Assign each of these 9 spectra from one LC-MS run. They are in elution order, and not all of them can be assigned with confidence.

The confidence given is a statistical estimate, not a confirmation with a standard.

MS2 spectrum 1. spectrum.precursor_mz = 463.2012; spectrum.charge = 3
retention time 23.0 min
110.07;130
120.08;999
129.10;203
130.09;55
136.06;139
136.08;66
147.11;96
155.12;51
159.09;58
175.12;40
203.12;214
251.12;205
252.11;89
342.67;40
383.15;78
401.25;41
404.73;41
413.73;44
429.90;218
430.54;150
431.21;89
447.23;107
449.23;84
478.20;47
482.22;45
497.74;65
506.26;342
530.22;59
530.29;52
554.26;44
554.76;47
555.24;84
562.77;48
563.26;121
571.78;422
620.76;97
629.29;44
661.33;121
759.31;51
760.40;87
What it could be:
- FMNHVMES[Phospho]GKK	99%
Theoretical neutral mass: 1386.5825 Da; Intensity explained: 70%; Bond coverage: 5 of 10; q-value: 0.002
Identified fragments: imm. H = 110.07, imm. F = 120.08, y1-H2O = 129.10, y1-NH3 = 130.09, y1 = 147.11, a2 = 251.12, internal NH = 252.11, internal MNH = 383.15, y4-H3PO4 = 401.25, parent-H3PO4^3 = 430.54, y8-H3PO4^2 = 449.23, internal MNHV = 482.22, y9-H3PO4^2 = 506.26, b4 = 530.22, y5-H3PO4 = 530.29, y9^2 = 555.24, y10-H3PO4^2 = 571.78, y10^2 = 620.76, b5 = 629.29, y6-H3PO4 = 661.33, y6 = 759.31, y7-H3PO4 = 760.40

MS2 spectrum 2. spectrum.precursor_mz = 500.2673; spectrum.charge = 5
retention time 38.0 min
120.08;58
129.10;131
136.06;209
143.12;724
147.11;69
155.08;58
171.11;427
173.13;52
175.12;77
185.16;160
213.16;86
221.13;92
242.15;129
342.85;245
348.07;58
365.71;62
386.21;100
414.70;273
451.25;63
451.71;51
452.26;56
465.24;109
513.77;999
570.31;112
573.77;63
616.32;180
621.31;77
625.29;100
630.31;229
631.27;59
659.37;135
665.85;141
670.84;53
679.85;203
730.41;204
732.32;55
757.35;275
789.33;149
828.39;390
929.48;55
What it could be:
- RSEEETKTAGGIVLPGSAAEKPNR	90%
Theoretical neutral mass: 2496.2932 Da; Intensity explained: 36%; Bond coverage: 9 of 23; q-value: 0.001
Identified fragments: y1 = 175.12, y10^3 = 342.85, y3 = 386.21, y9^2 = 465.24, y10^2 = 513.77, y11^2 = 570.31, b11^2 = 573.77, b12-H2O^2 = 621.31, b12^2 = 630.31, b5 = 631.27, b13-H2O^2 = 670.84, b13^2 = 679.85, b6 = 732.32, y9 = 929.48

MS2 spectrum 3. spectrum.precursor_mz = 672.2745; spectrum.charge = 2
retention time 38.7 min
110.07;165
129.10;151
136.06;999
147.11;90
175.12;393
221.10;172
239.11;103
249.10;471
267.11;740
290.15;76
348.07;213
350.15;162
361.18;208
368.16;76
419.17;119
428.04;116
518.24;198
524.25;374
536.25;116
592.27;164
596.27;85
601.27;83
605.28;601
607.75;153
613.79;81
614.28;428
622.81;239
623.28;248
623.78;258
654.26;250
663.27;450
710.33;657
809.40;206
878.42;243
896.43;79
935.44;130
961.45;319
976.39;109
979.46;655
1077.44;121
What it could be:
- EHTS[Phospho]VWYADR	98%
Theoretical neutral mass: 1342.5343 Da; Intensity explained: 57%; Bond coverage: 9 of 9; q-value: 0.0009
Identified fragments: imm. H = 110.07, y1 = 175.12, a2 = 239.11, b2-H2O = 249.10, b2 = 267.11, y2 = 290.15, b3-H2O = 350.15, y3 = 361.18, b3 = 368.16, y4 = 524.25, b5-H3PO4 = 536.25, y9^2 = 607.75, parent-H3PO4^2 = 623.28, parent-H3PO4^2 13C = 623.78, parent-H2O^2 = 663.27, y5 = 710.33, y6 = 809.40, y7-H3PO4 = 878.42, y7 = 976.39, y8-H3PO4 = 979.46, y8 = 1077.44

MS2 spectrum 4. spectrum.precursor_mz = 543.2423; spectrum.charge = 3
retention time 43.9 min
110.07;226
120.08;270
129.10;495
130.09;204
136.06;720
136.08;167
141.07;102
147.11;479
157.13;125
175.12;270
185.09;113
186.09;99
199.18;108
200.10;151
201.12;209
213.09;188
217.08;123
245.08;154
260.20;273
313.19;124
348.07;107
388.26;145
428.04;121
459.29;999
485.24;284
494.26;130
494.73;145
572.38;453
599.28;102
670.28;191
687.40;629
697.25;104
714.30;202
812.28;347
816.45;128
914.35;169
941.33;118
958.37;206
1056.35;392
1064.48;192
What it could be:
- [Acetyl]-T[Phospho]SRTEDEDLAQIK	45%
- [Acetyl]-TS[Phospho]RTEDEDLAQIK	40%
- [Acetyl]-TSRT[Phospho]EDEDLAQIK	10%
Identified fragments, taking the likeliest candidate: y1-H2O = 129.10, y1-NH3 = 130.09, y1 = 147.11, internal AQ = 200.10, b2-H3PO4 = 213.09, internal ED-CO = 217.08, internal ED = 245.08, y2 = 260.20, internal LAQ = 313.19, y3 = 388.26, y4 = 459.29, y5 = 572.38, b5-H3PO4 = 599.28, y6 = 687.40, b5 = 697.25, b6-H3PO4 = 714.30, b6 = 812.28, y7 = 816.45, b7 = 941.33, b8-H3PO4 = 958.37, b8 = 1056.35

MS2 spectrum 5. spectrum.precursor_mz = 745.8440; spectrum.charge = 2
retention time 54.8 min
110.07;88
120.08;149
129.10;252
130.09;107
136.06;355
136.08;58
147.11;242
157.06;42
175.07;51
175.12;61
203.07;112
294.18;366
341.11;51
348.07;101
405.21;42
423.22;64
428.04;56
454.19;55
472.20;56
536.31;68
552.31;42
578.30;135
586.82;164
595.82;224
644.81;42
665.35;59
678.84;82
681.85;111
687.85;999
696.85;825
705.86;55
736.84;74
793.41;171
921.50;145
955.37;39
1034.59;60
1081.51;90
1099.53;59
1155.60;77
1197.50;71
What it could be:
- SDSS[Phospho]LKQELEFK	90%
- SDS[Phospho]SLKQELEFK	5%
Theoretical neutral mass: 1489.6702 Da; Intensity explained: 56%; Bond coverage: 9 of 11; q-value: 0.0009
Identified fragments, taking the likeliest candidate: imm. F = 120.08, y1-H2O = 129.10, y1-NH3 = 130.09, y1 = 147.11, a2 = 175.07, b2 = 203.07, y2 = 294.18, y3-H2O = 405.21, y3 = 423.22, b5-H3PO4 = 472.20, y4 = 536.31, y9-H3PO4^2 = 552.31, y10-H3PO4^2 = 595.82, y10^2 = 644.81, y5 = 665.35, parent-H3PO4^2 = 696.85, parent-H2O^2 = 736.84, y6 = 793.41, y7 = 921.50, b8 = 955.37, y8 = 1034.59, b10-H3PO4 = 1099.53, b10 = 1197.50

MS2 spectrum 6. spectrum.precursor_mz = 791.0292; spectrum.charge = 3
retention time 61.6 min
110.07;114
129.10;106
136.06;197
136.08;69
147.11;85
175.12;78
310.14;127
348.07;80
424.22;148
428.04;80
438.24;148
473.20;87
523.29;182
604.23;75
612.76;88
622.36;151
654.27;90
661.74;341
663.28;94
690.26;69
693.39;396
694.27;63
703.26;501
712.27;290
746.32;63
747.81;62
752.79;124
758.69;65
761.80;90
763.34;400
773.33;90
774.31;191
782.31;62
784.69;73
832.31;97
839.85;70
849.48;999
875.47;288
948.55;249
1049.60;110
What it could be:
- [Acetyl]-MRHGDIS[Phospho]SSNDTVGVAVVNYK	45%
- [Acetyl]-MRHGDISS[Phospho]SNDTVGVAVVNYK	25%
- [Acetyl]-MRHGDISSS[Phospho]NDTVGVAVVNYK	20%
Identified fragments, taking the likeliest candidate: imm. H = 110.07, y1-H2O = 129.10, imm. Y = 136.08, y1 = 147.11, y3 = 424.22, y4 = 523.29, b10^2 = 604.23, b11-H3PO4^2 = 612.76, y5 = 622.36, b11^2 = 661.74, b12-H3PO4^2 = 663.28, y6 = 693.39, b12-H2O^2 = 703.26, b12^2 = 712.27, b13-H2O^2 = 752.79, b13^2 = 761.80, b15^2 = 839.85, y8 = 849.48, y9 = 948.55, y10 = 1049.60

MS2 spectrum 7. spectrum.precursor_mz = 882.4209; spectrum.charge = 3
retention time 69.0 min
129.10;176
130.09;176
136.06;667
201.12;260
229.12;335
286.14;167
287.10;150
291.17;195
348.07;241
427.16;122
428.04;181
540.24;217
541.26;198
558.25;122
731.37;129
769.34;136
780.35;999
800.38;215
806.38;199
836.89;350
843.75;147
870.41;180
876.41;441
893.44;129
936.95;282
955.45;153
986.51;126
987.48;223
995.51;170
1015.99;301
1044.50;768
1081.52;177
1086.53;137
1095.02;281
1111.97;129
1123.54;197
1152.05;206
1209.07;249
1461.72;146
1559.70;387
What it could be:
- LDGGGGTGGTSILPITS[Phospho]PSKEGYESGK	80%
- LDGGGGTGGTSILPIT[Phospho]SPSKEGYESGK	15%
Identified fragments, taking the likeliest candidate: y1-H2O = 129.10, y1-NH3 = 130.09, a2 = 201.12, b2 = 229.12, b3 = 286.14, internal DGGG = 287.10, y3 = 291.17, b7-H2O = 540.24, y10^2 = 541.26, b7 = 558.25, y14-H3PO4^2 = 731.37, y7 = 769.34, y14^2 = 780.35, y25^3 = 806.38, y15^2 = 836.89, parent-H2O^3 = 876.41, y16^2 = 893.44, y17^2 = 936.95, b12-H2O = 955.45, y18^2 = 987.48, y20-H3PO4^2 = 995.51, y19^2 = 1015.99, y20^2 = 1044.50, y10 = 1081.52, b13 = 1086.53, y21^2 = 1095.02, y22^2 = 1123.54, y23^2 = 1152.05, y25^2 = 1209.07, y14-H3PO4 = 1461.72, y14 = 1559.70

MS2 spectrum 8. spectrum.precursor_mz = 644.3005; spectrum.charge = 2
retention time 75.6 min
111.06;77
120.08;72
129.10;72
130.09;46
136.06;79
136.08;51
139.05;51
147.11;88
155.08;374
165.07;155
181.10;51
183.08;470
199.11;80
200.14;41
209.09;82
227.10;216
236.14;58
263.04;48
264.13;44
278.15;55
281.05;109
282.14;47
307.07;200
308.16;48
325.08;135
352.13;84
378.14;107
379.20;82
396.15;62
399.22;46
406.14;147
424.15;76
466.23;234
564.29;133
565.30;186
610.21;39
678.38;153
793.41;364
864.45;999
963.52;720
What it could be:
- [Acetyl]-T[Phospho]TVADIVSTMK	95%
- [Acetyl]-TT[Phospho]VADIVSTMK	5%
Theoretical neutral mass: 1286.5829 Da; Intensity explained: 63%; Bond coverage: 9 of 10; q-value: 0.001
Identified fragments, taking the likeliest candidate: y1-H2O = 129.10, y1-NH3 = 130.09, y1 = 147.11, b2-H3PO4 = 227.10, y2 = 278.15, b2-H2O = 307.07, b2 = 325.08, y3 = 379.20, a3 = 396.15, internal VADI = 399.22, b3-H2O = 406.14, b3 = 424.15, y4 = 466.23, y5 = 565.30, b5 = 610.21, y6 = 678.38, y7 = 793.41, y8 = 864.45, y9 = 963.52

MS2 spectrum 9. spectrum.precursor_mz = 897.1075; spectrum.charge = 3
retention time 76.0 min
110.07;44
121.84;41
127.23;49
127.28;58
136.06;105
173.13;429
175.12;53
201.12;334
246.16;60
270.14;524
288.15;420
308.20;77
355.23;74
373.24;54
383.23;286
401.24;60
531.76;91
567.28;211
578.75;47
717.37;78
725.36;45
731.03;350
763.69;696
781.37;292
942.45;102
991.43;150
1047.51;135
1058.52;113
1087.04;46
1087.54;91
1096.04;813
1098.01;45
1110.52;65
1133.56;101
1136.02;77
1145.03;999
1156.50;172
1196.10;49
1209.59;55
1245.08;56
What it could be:
- SISLPPLPSATSSSHAPASSSS[Phospho]VGASAR	25%
- SISLPPLPSATSSSHAPASS[Phospho]SSVGASAR	20%
- SISLPPLPSATSSSHAPASSS[Phospho]SVGASAR	20%
- SISLPPLPSATSSSHAPAS[Phospho]SSSVGASAR	10%
- anything else	25%
Identified fragments, taking the likeliest candidate: imm. H = 110.07, a2 = 173.13, y1 = 175.12, b2 = 201.12, y2 = 246.16, b3-H2O = 270.14, b3 = 288.15, internal LPP = 308.20, a4 = 373.24, b4-H2O = 383.23, b4 = 401.24, y12^2 = 578.75, y21-H3PO4^2 = 942.45, y21^2 = 991.43, y23-H3PO4^2 = 1047.51, y12-H3PO4 = 1058.52, y24-H3PO4^2 = 1096.04, y24-H2O^2 = 1136.02, y24^2 = 1145.03, y12 = 1156.50, y26-H3PO4^2 = 1196.10, y26^2 = 1245.08

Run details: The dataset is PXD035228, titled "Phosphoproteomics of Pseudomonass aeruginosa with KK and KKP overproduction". Species of origin: Pseudomonas aeruginosa PAO1. Protein cleavage by trypsin. These are HCD spectra acquired on Q Exactive HF.